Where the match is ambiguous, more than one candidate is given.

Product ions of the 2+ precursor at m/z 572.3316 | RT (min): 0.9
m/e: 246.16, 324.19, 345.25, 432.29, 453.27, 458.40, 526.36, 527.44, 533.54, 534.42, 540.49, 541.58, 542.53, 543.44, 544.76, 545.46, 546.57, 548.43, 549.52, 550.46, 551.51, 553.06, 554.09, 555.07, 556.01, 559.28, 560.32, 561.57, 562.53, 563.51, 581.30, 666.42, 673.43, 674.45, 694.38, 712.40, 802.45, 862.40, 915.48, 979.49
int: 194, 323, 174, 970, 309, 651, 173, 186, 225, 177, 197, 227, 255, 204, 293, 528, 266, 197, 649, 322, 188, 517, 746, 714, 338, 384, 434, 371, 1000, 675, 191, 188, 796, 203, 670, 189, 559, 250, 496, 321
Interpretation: EVLEQISVVK - 0.99
Precursor error: -5.3 ppm
Backbone bonds with an ion: 7 of 9
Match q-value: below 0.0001
Observed mass: 1142.649 Da
What each peak is:
ion	m/z
y2	246.16
b3-H2O	324.19
y3	345.25
y4	432.29
b4-H2O	453.27
y8^2	458.40
y5-H2O	527.44
y5	545.46
b5-H2O	581.30
y6	673.43
y6 13C	674.45
b6-H2O	694.38
b6	712.40
y7	802.45
y8	915.48

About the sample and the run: The study profiles the proteome of Salmonella enterica serovar Typhimurium cells infected with the giant phage SPN3US. It compares them with an uninfected culture at 20 minutes post infection. Each sample's gel lane was cut into six slices that were analysed separately. The sample was digested using trypsin. The instrument used was LTQ Orbitrap Velos. The fragment scans are low resolution (about ±0.5 m/z).